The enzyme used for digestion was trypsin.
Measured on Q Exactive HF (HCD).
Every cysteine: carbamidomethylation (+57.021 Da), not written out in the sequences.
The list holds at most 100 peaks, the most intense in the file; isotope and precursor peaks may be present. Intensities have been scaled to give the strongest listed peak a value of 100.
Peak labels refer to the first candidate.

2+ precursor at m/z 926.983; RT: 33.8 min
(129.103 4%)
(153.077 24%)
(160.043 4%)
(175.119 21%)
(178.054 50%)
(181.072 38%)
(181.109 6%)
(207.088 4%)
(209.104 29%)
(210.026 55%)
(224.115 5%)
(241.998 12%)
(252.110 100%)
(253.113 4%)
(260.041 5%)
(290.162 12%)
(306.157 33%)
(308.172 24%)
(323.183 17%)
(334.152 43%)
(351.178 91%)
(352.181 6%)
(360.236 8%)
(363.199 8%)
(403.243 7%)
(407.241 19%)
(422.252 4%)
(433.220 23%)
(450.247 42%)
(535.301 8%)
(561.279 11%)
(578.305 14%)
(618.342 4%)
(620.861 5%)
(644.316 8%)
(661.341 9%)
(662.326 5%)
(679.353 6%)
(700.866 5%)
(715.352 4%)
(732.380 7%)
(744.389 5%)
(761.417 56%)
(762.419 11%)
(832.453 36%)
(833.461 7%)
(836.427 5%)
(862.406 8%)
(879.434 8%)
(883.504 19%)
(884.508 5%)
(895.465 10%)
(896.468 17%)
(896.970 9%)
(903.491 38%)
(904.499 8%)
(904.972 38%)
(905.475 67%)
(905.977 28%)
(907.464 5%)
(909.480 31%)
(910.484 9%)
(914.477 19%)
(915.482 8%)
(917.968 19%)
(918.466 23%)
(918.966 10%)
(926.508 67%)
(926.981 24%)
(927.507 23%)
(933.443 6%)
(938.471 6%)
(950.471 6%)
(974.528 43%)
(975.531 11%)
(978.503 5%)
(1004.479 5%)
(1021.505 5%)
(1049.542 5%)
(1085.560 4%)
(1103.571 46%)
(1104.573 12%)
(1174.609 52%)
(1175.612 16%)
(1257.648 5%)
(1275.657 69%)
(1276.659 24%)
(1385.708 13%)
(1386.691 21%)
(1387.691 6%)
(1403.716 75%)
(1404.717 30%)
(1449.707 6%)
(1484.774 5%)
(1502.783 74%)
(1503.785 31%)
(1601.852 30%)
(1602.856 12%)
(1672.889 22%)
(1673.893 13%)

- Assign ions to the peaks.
  175.119 [y1 +R], 363.199 [y3 +ST], 761.417 [y7], 832.453 [y8 +A], 903.491 [y9 +A], 974.528 [y10 +A], 1103.571 [y11 +E], 1174.609 [y12 +A], 1275.657 [y13 +T], 1403.716 [y14 +Q], 1502.783 [y15 +V], 1601.852 [y16 +V], 1672.889 [y17 +A], 181.072 [b1 +[+43.0058]-H], 252.110 [b2 +A], 351.178 [b3 +V], 450.247 [b4 +V], 578.305 [b5 +Q], 679.353 [b6 +T], 879.434 [b8 +AE], 950.471 [b9 +A], 1021.505 [b10 +A], 744.389 [y7-NH3], 1085.560 [y11-H2O], 1257.648 [y13-H2O], 1385.708 [y14-H2O], 1386.691 [y14-NH3], 1484.774 [y15-H2O], 561.279 [b5-NH3], 661.341 [b6-H2O], 662.326 [b6-NH3], 732.380 [b7-H2O], 862.406 [b8-NH3], 933.443 [b9-NH3], 1004.479 [b10-NH3], 153.077 [a1], 224.115 [a2], 323.183 [a3], 422.252 [a4], 917.968 [p-H2O^2], 918.466 [p-NH3^2], 926.981 [p^2], 253.113 [b2 M+1], 352.181 [b3 M+1], 762.419 [y7 M+1], 833.461 [y8 M+1], 904.499 [y9 M+1], 918.966 [p-NH3^2 M+1], 975.531 [y10 M+1], 1104.573 [y11 M+1], 1175.612 [y12 M+1], 1276.659 [y13 M+1], 1387.691 [y14-NH3 M+1], 1404.717 [y14 M+1], 1503.785 [y15 M+1], 1602.856 [y16 M+1], 1673.893 [y17 M+1]

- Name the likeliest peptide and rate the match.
  [+43.0058]-HAVVQTAEAAAPTSLSTR
Posterior probability: 90%

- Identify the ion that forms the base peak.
  m/z 252.110 = b2; the first 2 residues (HA), charge 1+.